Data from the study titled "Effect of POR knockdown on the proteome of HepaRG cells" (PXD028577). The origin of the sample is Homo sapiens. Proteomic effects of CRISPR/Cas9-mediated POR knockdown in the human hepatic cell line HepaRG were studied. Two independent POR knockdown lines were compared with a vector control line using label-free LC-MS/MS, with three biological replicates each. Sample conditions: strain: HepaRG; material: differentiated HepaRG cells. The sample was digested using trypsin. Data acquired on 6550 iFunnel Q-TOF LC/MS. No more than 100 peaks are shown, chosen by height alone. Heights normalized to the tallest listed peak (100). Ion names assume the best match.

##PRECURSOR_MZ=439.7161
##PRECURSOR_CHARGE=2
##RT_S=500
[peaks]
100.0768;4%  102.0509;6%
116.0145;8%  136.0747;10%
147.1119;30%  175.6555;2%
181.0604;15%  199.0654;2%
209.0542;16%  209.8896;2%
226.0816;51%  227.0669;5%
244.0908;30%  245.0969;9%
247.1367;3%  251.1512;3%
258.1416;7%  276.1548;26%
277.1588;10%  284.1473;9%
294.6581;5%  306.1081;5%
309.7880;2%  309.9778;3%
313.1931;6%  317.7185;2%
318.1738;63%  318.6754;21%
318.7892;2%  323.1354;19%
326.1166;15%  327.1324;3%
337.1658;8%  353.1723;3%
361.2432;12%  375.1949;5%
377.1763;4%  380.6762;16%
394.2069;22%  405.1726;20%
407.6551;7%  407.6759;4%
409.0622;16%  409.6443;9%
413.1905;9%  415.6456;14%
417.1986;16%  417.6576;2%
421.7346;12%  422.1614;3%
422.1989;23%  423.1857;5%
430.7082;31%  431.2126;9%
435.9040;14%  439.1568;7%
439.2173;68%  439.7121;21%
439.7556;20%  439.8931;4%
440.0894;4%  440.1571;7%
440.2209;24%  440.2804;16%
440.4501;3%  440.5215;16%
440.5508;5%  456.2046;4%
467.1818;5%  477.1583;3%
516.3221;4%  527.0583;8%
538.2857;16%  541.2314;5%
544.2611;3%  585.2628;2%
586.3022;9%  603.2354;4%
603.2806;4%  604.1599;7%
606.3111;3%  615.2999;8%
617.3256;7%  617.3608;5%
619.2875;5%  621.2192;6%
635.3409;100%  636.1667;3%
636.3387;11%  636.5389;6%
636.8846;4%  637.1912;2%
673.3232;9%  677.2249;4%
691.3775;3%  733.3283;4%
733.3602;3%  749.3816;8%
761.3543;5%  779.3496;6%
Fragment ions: y1+ +K = 147.1119, y2+ +E = 276.1548, y4+ +VY = 538.2857, y5+ +P = 635.3409, y5++ = 318.1738, y6+ +N = 749.3816, y6++ = 375.1949, b2+ +EN = 244.0908, b5+ +PVY = 603.2806, y2-H2O+ = 258.1416, y5-H2O+ = 617.3256, b2-H2O+ = 226.0816, b2-NH3+ = 227.0669, b3-H2O+ = 323.1354, b4-H2O+ = 422.1989, b4-NH3+ = 423.1857, b5-H2O+ = 585.2628, precursor-H2O++ = 430.7082, precursor++ = 439.7121, Imm-Y = 136.0747, b2+ 13C = 245.0969, y2+ 13C = 277.1588, y5++ 13C = 318.6754, precursor-H2O++ 13C = 431.2126, y5+ 13C = 636.3387
Possible sequences:
#1 ENPVYEK: fairly confident
Mods: none
Calculated mass: 877.4181 Da
Intensity explained: 46%
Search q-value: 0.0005
From protein: Large ribosomal subunit protein uL18 (RPL5, P46777)
Protein positions: 249-255
Protein's organism: Homo sapiens